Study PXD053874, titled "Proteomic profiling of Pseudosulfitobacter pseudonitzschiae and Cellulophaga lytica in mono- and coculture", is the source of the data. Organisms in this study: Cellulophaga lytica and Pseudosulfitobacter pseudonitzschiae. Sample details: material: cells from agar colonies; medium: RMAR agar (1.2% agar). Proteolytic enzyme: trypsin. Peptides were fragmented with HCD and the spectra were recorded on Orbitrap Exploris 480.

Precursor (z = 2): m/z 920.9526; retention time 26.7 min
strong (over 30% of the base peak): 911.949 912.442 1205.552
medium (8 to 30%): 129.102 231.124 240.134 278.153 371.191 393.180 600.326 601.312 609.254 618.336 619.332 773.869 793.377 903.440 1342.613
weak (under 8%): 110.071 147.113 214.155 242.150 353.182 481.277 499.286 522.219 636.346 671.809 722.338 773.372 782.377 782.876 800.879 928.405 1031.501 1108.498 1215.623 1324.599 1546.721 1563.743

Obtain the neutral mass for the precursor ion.
Evaluating 2 × (m/z − 1.00728) gives 1839.891 Da.

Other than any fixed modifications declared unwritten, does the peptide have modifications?
None.

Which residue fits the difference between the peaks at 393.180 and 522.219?
Difference 129.039, in line with glutamate (E) (residue mass 129.043).

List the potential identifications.
QLEKHPWEALSEDMK
Estimated confidence: firm

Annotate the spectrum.
912.44 prec-NH3++
1205.55 y10+
911.95 prec-H2O++
618.34 b5-H2O+
278.15 y2+
129.10 y1-H2O+
1342.61 y11+
609.25 y5+
773.87 b13-NH3++
793.38 y7+
371.19 b3+
393.18 y3+
147.11 y1+
481.28 b4-H2O+
782.88 b13++ M+1
242.15 b2+
1108.50 y9+
214.16 a2+
782.38 b13++
1546.72 b13-NH3+
1324.60 y11-H2O+
773.37 b13-H2O++
722.34 y6+
353.18 b3-H2O+
671.81 y11++
636.35 b5+
1215.62 b10-NH3+
1031.50 b8-NH3+
522.22 y4+
499.29 b4+
110.07 imm(H)
1563.74 b13+

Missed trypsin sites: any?
1 (after K4).

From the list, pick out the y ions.
y1, y2, y3, y4, y5, y6, y7, y9, y10 and y11.

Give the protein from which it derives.
Small ribosomal subunit protein bS1 (Celly_0178, F0RGI8, Cellulophaga lytica), residues 306 to 320.

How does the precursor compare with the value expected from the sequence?
Computed m/z 920.9485, giving +4.4 ppm error.